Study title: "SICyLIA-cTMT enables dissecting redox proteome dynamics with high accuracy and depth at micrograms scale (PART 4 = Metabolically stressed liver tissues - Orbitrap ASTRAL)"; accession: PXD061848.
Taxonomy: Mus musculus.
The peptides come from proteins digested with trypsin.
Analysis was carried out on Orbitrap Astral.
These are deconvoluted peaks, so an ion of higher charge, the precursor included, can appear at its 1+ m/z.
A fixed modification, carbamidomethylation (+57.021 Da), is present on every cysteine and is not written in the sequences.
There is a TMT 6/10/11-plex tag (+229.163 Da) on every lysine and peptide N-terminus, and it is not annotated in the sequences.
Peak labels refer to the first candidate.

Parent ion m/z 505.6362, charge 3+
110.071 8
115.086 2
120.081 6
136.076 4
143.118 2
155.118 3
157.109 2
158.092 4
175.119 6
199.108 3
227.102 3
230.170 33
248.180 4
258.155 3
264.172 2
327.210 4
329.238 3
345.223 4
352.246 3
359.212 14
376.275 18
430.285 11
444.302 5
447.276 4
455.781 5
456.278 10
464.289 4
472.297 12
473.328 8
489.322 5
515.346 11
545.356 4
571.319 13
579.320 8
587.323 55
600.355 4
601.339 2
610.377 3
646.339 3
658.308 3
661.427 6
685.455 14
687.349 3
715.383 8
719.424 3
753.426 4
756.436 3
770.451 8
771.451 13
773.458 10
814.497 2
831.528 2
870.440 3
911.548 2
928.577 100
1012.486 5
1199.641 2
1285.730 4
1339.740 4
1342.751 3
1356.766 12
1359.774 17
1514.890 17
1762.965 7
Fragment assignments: 376.275 y1, 831.528 y5, 928.577 y6, 359.212 b1, 472.297 b2, 587.323 b3, 870.440 b6, 515.346 y2-NH3, 685.455 y4-NH3, 814.497 y5-NH3, 911.548 y6-NH3, 456.278 y6-NH3++, 444.302 a2, 1514.890 prec, 199.108 internal-PE-CO, 227.102 internal-PE, 230.170 cleaved tag
Best candidate: ELDPEGLRK, 0.99
Mods: only the fixed ones
From protein: Protein OS-9 (Os9, Q8K2C7)
Position in protein: 479-487